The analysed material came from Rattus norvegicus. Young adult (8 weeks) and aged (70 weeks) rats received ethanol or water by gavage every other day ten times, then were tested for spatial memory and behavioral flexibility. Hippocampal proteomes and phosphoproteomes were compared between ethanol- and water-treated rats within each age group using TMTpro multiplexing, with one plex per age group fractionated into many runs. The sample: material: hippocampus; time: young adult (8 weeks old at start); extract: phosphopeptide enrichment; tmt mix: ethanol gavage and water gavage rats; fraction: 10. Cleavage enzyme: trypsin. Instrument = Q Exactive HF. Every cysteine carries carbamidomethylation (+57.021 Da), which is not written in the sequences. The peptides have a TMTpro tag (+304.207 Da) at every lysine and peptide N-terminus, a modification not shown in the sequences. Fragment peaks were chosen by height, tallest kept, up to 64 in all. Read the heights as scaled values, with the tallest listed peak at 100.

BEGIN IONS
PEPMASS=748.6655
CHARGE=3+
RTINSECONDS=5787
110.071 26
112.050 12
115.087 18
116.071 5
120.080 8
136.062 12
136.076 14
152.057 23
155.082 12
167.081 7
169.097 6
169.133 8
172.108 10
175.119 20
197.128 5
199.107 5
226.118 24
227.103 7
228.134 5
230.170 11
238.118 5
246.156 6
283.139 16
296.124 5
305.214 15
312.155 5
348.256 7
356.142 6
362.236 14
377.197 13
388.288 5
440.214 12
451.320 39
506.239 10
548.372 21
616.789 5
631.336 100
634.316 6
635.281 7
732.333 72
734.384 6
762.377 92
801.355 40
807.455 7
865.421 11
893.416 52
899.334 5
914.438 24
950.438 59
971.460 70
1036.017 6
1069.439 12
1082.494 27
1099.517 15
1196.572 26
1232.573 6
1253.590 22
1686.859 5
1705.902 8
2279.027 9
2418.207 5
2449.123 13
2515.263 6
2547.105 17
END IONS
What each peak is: [(155.082, "PG internal"), (175.119, "y1"), (199.107, "PE-CO internal"), (226.118, "PQ internal"), (227.103, "PE internal"), (246.156, "y2"), (283.139, "GPQ internal"), (305.214, "intact tag"), (362.236, "b1"), (377.197, "y3"), (506.239, "y4"), (631.336, "b4"), (635.281, "y5"), (732.333, "y6"), (734.384, "a5"), (762.377, "b5"), (801.355, "y7-H3PO4"), (865.421, "a6"), (893.416, "b6"), (899.334, "y7"), (914.438, "y8-H3PO4"), (950.438, "b7"), (971.460, "y9-H3PO4"), (1069.439, "y9"), (1099.517, "y10-H3PO4"), (1196.572, "y11-H3PO4"), (1232.573, "b10"), (1253.590, "y12-H3PO4")]
Possible sequences:
  GPGDMMGPQGLS[Phospho]PEEMAR [firm]
PTMs: phosphorylation on S12
Theoretical neutral mass: 2242.9747 Da
Precursor error: +0.0 ppm
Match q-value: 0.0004
Protein match: BCL9 like (Bcl9l, A0A8I6GJW6)
Protein positions: 846-863
Species: Rattus norvegicus
Order not shown by the fragments: P2-D4, P8-Q9